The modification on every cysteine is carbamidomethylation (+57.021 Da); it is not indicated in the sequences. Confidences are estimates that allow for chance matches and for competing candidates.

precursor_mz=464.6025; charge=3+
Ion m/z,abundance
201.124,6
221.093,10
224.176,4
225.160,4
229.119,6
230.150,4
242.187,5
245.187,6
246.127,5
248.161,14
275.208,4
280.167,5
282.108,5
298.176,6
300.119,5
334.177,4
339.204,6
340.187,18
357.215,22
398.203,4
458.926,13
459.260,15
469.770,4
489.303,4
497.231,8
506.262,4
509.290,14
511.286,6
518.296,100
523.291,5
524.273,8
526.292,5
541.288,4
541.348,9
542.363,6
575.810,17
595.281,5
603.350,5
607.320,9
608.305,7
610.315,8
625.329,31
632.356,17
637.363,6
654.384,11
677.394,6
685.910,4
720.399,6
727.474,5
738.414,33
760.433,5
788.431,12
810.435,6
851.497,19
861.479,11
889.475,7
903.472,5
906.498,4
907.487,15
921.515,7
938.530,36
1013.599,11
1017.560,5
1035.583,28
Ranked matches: unassigned

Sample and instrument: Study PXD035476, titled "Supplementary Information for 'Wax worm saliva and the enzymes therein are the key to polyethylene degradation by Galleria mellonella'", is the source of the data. Organism(s): Galleria mellonella. Recorded for this sample: material: saliva; time: larva; medium: beeswax. Protease for the digest: trypsin. Measured on Q Exactive HF.